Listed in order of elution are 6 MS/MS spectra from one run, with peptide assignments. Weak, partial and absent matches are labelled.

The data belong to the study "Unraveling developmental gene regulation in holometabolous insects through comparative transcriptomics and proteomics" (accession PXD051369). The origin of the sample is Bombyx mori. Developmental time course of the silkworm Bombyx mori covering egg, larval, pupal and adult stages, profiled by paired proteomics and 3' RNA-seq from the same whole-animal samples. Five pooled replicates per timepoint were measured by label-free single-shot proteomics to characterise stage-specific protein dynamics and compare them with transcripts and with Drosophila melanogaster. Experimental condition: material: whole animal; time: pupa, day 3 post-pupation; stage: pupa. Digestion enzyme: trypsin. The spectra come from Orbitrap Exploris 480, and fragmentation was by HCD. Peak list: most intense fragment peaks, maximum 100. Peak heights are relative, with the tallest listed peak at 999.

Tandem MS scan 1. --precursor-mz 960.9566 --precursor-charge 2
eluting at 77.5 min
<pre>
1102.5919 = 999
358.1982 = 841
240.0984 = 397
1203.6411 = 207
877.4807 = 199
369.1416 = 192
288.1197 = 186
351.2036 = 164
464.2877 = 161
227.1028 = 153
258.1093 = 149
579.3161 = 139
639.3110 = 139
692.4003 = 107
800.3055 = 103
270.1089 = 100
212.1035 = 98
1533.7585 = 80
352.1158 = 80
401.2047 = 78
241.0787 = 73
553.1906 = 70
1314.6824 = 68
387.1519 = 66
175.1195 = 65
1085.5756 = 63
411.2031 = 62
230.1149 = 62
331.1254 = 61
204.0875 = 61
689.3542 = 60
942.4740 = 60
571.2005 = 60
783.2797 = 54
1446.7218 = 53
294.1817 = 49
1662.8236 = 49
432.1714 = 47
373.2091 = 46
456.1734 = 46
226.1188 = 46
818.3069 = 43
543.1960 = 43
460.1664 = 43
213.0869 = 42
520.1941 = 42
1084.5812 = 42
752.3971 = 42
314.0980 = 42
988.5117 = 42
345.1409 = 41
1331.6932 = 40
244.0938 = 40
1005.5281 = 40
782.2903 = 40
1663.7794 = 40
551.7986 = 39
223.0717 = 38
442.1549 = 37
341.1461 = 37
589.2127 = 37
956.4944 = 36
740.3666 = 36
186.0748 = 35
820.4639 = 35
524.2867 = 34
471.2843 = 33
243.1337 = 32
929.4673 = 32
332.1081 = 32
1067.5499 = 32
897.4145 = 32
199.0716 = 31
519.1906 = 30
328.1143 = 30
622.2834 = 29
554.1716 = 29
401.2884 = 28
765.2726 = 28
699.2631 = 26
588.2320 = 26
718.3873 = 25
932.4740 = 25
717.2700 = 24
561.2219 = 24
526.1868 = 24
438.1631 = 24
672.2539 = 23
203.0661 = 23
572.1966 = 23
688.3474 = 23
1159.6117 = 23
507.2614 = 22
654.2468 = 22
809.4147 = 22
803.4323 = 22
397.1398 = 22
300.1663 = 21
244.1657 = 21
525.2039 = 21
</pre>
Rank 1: EQESDQTPQGQLDLGFK with an M+1 precursor
Posterior probability: 0.99
From protein: NECAP PHear domain-containing protein (A0A8R2LX44)
Protein positions: 130-146
Taxon: Bombyx mori
Peak identities: 294.1817 (y2); 351.2036 (y3); 464.2877 (y4); 579.3161 (y5); 692.4003 (y6); 820.4639 (y7); 877.4807 (y8); 1102.5919 (y10); 551.7986 (y10++); 1203.6411 (y11); 1331.6932 (y12); 1446.7218 (y13); 1533.7585 (y14); 258.1093 (b2); 387.1519 (b3); 589.2127 (b5); 717.2700 (b6); 803.4323 (y7-NH3); 988.5117 (y9-NH3); 1084.5812 (y10-H2O); 1085.5756 (y10-NH3); 1314.6824 (y12-NH3); 240.0984 (b2-H2O); 369.1416 (b3-H2O); 456.1734 (b4-H2O); 571.2005 (b5-H2O); 699.2631 (b6-H2O); 800.3055 (b7-H2O); 230.1149 (a2); 203.0661 (int(SD)); 226.1188 (int(PQ)); 244.0938 (int(DQ)); 314.0980 (int(ESD-H2O)); 331.1254 (int(SDQ)); 332.1081 (int(ESD)); 345.1409 (int(QES)); 411.2031 (int(PQGQ)); 432.1714 (int(SDQT)); 460.1664 (int(QESD)); 524.2867 (int(PQGQL)); 639.3110 (int(PQGQLD))

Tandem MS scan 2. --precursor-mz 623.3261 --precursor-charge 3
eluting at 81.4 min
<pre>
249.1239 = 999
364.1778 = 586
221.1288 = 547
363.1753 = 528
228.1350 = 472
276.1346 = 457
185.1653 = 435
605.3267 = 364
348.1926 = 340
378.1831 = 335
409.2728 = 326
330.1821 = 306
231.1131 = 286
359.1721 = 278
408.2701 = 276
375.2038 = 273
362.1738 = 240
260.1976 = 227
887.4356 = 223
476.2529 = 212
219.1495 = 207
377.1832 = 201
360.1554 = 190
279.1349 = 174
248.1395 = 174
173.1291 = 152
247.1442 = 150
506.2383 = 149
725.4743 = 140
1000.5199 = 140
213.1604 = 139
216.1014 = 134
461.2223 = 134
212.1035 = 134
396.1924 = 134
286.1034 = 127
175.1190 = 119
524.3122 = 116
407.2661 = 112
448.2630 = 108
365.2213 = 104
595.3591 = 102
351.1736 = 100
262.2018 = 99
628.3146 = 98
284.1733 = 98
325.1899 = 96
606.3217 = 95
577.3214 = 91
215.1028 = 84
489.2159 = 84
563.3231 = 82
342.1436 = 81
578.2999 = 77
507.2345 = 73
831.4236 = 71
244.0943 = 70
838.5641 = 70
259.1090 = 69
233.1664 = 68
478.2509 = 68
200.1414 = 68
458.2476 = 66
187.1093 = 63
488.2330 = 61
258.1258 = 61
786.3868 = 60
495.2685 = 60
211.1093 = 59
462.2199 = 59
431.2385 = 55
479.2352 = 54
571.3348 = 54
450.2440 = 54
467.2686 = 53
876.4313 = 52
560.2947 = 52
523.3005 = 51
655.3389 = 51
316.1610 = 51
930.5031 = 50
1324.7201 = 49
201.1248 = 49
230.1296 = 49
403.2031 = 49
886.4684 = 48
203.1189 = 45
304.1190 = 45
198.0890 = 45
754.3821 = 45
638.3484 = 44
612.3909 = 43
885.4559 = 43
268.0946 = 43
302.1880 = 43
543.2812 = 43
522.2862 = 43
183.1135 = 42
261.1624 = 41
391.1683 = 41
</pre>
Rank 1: LVNTDPNIITMEELHK with an M+1 precursor
Posterior probability: 0.85
From protein: Carboxylic ester hydrolase (A9LS22)
Protein positions: 259-274
Taxon: Bombyx mori
Peak identities: 284.1733 (y2); 655.3389 (y5); 786.3868 (y6); 887.4356 (y7); 1000.5199 (y8); 213.1604 (b2); 543.2812 (b5); 754.3821 (b7); 605.3267 (y10-H2O++); 185.1653 (a2)

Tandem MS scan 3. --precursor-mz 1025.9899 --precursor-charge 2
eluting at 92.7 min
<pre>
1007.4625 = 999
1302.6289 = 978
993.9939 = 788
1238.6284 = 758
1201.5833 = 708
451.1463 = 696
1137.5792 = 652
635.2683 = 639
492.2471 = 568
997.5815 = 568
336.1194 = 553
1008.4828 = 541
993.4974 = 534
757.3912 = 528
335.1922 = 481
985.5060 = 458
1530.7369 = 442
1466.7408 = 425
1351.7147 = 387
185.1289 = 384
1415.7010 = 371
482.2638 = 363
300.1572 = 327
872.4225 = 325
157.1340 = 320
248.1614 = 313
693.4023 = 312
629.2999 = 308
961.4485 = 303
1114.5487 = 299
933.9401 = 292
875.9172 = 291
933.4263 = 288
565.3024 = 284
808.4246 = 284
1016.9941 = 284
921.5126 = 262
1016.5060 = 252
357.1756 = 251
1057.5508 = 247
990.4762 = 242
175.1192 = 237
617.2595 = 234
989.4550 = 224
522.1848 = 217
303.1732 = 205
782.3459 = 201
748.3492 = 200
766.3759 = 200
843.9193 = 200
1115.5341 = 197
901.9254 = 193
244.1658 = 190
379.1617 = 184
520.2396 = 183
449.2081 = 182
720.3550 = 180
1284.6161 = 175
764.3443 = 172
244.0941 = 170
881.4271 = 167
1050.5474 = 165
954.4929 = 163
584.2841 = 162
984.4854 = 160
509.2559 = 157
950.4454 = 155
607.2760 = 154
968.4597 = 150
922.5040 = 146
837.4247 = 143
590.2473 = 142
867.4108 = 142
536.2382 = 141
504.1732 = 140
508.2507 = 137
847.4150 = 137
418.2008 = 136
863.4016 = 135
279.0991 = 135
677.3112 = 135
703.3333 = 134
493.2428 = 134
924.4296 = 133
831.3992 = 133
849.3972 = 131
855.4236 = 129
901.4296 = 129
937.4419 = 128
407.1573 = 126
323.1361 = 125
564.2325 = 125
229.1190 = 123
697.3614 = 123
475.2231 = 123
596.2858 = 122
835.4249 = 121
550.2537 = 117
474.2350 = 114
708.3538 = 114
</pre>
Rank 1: LADGYDLTSELDKM[+15.9949]FSTK with an M+1 precursor
Posterior probability: 0.99
From protein: Serpin-2 (692573, Q9NGS0)
Protein positions: 244-261
Taxon: Bombyx mori
Peak identities: 248.1614 (y2); 335.1922 (y3); 482.2638 (y4); 629.2999 (y5); 757.3912 (y6); 872.4225 (y7); 985.5060 (y8); 1114.5487 (y9); 1201.5833 (y10); 1302.6289 (y11); 1415.7010 (y12); 708.3538 (y12++); 1530.7369 (y13); 847.4150 (y14++); 875.9172 (y15++); 933.4263 (y16++); 185.1289 (b2); 300.1572 (b3); 357.1756 (b4); 520.2396 (b5); 635.2683 (b6); 748.3492 (b7); 849.3972 (b8); 901.9254 (b16++); 565.3024 (y5-CH4SO); 808.4246 (y7-CH4SO); 921.5126 (y8-CH4SO); 968.4597 (y8-NH3); 1050.5474 (y9-CH4SO); 1137.5792 (y10-CH4SO); 1238.6284 (y11-CH4SO); 1284.6161 (y11-H2O); 1351.7147 (y12-CH4SO); 1466.7408 (y13-CH4SO); 843.9193 (y15-CH4SO++); 867.4108 (y15-NH3++); 901.4296 (y16-CH4SO++); 924.4296 (y16-H2O++); 617.2595 (b6-H2O); 831.3992 (b8-H2O); 157.1340 (a2); 492.2471 (a5); 607.2760 (a6); 720.3550 (a7); 993.4974 (precursor-CH4SO++); 1016.9941 (precursor-NH3++); 244.0941 (int(ADG)); 336.1194 (int(DGY)); 407.1573 (int(ADGY)); 451.1463 (int(DGYD)); 993.9939 (precursor-CH4SO++ iso1)

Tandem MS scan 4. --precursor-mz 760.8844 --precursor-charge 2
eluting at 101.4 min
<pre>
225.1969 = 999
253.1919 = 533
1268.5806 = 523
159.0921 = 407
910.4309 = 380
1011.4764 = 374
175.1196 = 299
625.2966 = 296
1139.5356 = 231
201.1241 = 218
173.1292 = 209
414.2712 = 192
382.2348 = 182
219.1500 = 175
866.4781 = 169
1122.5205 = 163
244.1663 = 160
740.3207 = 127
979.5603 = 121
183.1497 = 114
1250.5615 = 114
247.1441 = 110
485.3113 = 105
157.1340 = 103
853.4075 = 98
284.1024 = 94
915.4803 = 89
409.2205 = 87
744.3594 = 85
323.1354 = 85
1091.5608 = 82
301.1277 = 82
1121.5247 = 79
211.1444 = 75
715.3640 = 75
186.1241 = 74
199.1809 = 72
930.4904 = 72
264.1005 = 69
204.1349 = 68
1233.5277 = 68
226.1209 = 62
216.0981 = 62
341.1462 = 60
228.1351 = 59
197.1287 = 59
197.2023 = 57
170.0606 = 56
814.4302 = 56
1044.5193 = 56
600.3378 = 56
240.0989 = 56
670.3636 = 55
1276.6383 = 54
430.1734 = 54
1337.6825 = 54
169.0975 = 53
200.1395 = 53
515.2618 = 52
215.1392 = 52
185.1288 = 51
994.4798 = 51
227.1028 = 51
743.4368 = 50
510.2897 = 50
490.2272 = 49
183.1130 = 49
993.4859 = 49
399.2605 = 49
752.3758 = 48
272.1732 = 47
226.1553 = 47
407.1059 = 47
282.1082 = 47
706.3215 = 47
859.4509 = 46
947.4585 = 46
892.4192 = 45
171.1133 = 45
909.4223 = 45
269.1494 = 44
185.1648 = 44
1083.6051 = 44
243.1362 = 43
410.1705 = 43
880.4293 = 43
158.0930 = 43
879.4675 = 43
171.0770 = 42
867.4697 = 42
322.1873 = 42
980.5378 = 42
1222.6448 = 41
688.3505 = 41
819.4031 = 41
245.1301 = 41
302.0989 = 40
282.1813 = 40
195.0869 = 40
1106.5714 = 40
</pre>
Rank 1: [+26.0157]-ILEQTGLDSESFR
Posterior probability: 0.75
Peak identities: 175.1196 (y1); 322.1873 (y2); 409.2205 (y3); 625.2966 (y5); 740.3207 (y6); 853.4075 (y7); 910.4309 (y8); 1011.4764 (y9); 1139.5356 (y10); 1268.5806 (y11); 253.1919 (b2); 382.2348 (b3); 510.2897 (b4); 158.0930 (y1-NH3); 892.4192 (y8-H2O); 1121.5247 (y10-H2O); 1250.5615 (y11-H2O); 225.1969 (a2); 752.3758 (precursor-NH3++); 171.1133 (int(GL)); 215.1392 (int(LE-CO)); 243.1362 (int(LE))

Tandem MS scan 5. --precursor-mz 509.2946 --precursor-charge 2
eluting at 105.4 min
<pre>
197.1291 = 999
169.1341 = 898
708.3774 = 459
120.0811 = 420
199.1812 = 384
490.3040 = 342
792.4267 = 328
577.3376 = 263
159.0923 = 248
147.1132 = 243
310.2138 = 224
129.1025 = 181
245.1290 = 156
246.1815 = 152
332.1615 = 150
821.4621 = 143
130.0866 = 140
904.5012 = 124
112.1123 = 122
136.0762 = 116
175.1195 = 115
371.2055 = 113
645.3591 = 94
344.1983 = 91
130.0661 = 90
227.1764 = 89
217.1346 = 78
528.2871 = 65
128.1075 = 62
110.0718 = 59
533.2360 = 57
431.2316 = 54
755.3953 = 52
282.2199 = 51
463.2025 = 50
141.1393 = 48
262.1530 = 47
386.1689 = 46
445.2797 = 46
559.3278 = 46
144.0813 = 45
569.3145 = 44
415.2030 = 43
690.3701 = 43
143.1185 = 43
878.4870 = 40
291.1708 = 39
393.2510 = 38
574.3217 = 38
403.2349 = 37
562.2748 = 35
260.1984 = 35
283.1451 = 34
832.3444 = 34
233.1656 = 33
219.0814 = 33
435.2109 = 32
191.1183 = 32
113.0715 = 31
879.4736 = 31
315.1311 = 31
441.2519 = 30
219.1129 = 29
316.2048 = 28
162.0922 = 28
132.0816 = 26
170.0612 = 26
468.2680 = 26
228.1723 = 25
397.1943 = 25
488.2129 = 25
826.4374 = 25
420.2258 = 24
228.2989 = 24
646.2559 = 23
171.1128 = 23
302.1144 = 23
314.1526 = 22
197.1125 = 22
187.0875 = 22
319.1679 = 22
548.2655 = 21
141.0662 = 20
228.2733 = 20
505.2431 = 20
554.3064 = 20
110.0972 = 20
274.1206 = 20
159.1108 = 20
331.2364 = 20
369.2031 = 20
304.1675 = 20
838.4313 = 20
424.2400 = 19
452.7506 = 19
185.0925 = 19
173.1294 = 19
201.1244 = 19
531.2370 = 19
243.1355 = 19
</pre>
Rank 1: [+26.0157]-LGLMSPFVK
Posterior probability: 0.80
Peak identities: 147.1132 (y1); 246.1815 (y2); 393.2510 (y3); 490.3040 (y4); 577.3376 (y5); 708.3774 (y6); 821.4621 (y7); 878.4870 (y8); 197.1291 (b2); 310.2138 (b3); 441.2519 (b4); 528.2871 (b5); 129.1025 (y1-H2O); 130.0866 (y1-NH3); 228.1723 (y2-H2O); 559.3278 (y5-H2O); 690.3701 (y6-H2O); 431.2316 (y8-NH3++); 112.1123 (a1); 169.1341 (a2); 282.2199 (a3); 143.1185 (int(GL-CO)); 171.1128 (int(GL)); 185.0925 (int(SP)); 217.1346 (int(PF-CO)); 219.0814 (int(MS)); 245.1290 (int(PF)); 314.1526 (int(SPF-H2O)); 332.1615 (int(SPF)); 344.1983 (int(PFV)); 463.2025 (int(MSPF)); 120.0811 (immonium F)

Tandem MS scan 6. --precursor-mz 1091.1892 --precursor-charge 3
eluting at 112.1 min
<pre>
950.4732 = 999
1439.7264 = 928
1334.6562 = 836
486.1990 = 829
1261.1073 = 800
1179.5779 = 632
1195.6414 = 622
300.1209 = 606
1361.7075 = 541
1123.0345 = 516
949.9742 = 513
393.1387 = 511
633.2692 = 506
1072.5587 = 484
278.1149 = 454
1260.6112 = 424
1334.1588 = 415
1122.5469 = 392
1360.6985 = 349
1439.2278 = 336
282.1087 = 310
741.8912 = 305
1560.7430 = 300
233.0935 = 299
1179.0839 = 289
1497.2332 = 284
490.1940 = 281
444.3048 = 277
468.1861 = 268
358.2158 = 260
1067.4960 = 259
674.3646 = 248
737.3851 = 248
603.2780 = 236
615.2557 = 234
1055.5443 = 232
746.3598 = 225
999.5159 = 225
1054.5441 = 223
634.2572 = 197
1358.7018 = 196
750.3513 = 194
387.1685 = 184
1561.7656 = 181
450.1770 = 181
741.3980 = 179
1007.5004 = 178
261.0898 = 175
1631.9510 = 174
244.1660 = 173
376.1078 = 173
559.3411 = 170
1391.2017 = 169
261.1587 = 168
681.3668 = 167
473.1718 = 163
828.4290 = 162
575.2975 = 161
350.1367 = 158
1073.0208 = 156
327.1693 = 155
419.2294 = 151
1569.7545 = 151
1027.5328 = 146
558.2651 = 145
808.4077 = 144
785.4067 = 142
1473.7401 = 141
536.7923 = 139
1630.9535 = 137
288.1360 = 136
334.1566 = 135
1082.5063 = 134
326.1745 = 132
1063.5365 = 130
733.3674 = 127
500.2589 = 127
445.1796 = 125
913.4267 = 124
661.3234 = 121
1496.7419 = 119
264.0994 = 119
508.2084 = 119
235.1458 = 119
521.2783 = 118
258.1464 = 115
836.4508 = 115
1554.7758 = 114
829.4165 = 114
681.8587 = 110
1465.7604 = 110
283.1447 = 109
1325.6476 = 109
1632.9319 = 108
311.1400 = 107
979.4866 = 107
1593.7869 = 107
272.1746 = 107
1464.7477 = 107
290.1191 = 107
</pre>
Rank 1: YNDPIFYITEN[+0.9840]GWSSPPTNGLLDDDRIR with an M+2 precursor
Posterior probability: 0.85
Could also be: YNDPIFYITENGWSSPPTN[+0.9840]GLLDDDRIR with an M+2 precursor (confidence 0.05)
From protein: Cytosolic beta-glucosidase (A0A8R2R4L7)
Protein positions: 390-417
Taxon: Bombyx mori
Peak identities for the first candidate: 444.3048 (y3); 559.3411 (y4); 674.3646 (y5); 1072.5587 (y9); 536.7923 (y9++); 741.3980 (y13++); 828.4290 (y15++); 949.9742 (y17++); 1007.5004 (y18++); 1122.5469 (y20++); 1179.0839 (y21++); 1260.6112 (y22++); 1334.1588 (y23++); 1439.2278 (y25++); 1496.7419 (y26++); 278.1149 (b2); 393.1387 (b3); 490.1940 (b4); 603.2780 (b5); 750.3513 (b6); 913.4267 (b7); 1054.5441 (y9-H2O); 1055.5443 (y9-NH3); 1464.7477 (y13-NH3); 1325.6476 (y23-NH3++); 261.0898 (b2-NH3); 376.1078 (b3-NH3); 473.1718 (b4-NH3); 326.1745 (int(DPI)); 358.2158 (int(PIF)); 387.1685 (int(DDR)); 521.2783 (int(PIFY)); 950.4732 (y17++ iso1); 1179.5779 (y21++ iso1); 1261.1073 (y22++ iso1); 1334.6562 (y23++ iso1); 1439.7264 (y25++ iso1); 1465.7604 (y13-NH3 iso1); 1497.2332 (y26++ iso1)